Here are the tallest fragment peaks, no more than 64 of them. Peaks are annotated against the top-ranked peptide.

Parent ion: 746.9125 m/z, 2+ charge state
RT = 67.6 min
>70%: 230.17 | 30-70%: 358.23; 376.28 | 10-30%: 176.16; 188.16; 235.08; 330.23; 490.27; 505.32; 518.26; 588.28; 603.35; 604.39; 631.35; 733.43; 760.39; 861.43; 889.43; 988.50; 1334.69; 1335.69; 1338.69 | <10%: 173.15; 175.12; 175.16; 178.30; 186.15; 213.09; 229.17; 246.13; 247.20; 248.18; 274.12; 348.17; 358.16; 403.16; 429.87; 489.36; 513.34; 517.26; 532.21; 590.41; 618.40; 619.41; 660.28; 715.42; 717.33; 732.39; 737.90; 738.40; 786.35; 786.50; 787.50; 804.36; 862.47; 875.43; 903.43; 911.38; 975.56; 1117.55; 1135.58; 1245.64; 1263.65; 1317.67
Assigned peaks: 230.17 [whole tag] | 246.13 [C(cam)I-CO internal] | 274.12 [C(cam)I internal] | 330.23 [a1] | 358.16 [EEV internal] | 358.23 [b1] | 376.28 [y1] | 403.16 [C(cam)IE internal] | 490.27 [a2] | 505.32 [y2] | 518.26 [b2] | 532.21 [C(cam)IEE internal] | 603.35 [a3] | 604.39 [y3] | 631.35 [b3] | 715.42 [y4-H2O] | 732.39 [a4] | 733.43 [y4] | 737.90 [parent-H2O²⁺] | 738.40 [parent-NH3²⁺] | 760.39 [b4] | 861.43 [a5] | 862.47 [y5] | 889.43 [b5] | 975.56 [y6] | 988.50 [b6] | 1117.55 [b7] | 1135.58 [y7]
Proposed sequence: (tmt)-QC(cam)IEEVEK(tmt) - high, 99%
Theoretical neutral mass: 1491.8009 Da | Mass error: +6.4 ppm | Matched intensity: 69% | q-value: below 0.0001 | Source protein: Active breakpoint cluster region-related protein (Abr, Q5SSL4) | Position in protein: 666-673 | Taxon: Mus musculus
Probable second peptide in the scan: (tmt)-GGEDESVTLK(tmt), 2+, precursor 746.92. Ions: 489.36 [y2] | 588.28 [b4] | 590.41 [y3] | 717.33 [b5] | 804.36 [b6] | 903.43 [b7]

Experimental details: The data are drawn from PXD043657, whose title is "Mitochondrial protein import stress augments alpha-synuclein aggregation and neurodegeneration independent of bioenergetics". Organism of origin: Mus musculus. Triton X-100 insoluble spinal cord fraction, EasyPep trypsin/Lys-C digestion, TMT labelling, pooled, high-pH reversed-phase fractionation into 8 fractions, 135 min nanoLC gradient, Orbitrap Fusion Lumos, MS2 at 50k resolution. Sample details: material: spinal cord, Triton X-100 insoluble fraction; extract: 0.5% Triton X-100 insoluble fraction. Proteolytic enzyme: trypsin. Analysis was carried out on Orbitrap Fusion Lumos.